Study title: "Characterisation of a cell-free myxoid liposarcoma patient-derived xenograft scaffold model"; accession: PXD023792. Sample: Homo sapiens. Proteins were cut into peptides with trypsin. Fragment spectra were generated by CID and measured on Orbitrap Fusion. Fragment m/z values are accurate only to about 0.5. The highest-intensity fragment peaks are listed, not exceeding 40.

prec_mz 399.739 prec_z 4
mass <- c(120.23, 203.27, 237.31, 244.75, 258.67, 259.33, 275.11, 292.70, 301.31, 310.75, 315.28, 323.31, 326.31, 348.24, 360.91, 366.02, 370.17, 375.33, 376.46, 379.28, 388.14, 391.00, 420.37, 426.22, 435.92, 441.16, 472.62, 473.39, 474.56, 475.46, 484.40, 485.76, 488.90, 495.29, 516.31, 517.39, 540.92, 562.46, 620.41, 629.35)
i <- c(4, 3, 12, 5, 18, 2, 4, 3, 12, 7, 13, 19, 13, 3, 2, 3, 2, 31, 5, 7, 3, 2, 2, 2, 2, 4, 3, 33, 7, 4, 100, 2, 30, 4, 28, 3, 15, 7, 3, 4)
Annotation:
immonium F 120.23
y2^2+ 237.31
b4^2+ 258.67
b2 275.11
y3^2+ 310.75
b5^2+ 315.28
y6^3+ 323.31
b8^3+ 326.31
b9^3+ 375.33
y4^2+ 379.28
y5^2+ 435.92
y2 473.39
y2 isotope 474.56
y6^2+ 484.40
b8^2+ 488.90
b4 516.31
b4 isotope 517.39
y7^2+ 540.92
b9^2+ 562.46
y3 620.41
b5 629.35
Proposed peptide: HHLQIPIHFPK[+229.1629], almost certain, 99%
Modified residues: a TMT 6/10/11-plex tag on K11 | Intensity explained: 85% | Backbone bonds with an ion: 7 of 10 | Protein: Glutathione S-transferase kappa 1 (GSTK1, Q9Y2Q3) | Position in protein: 75-85 | Order not shown by the fragments: L3-Q4, P10-K11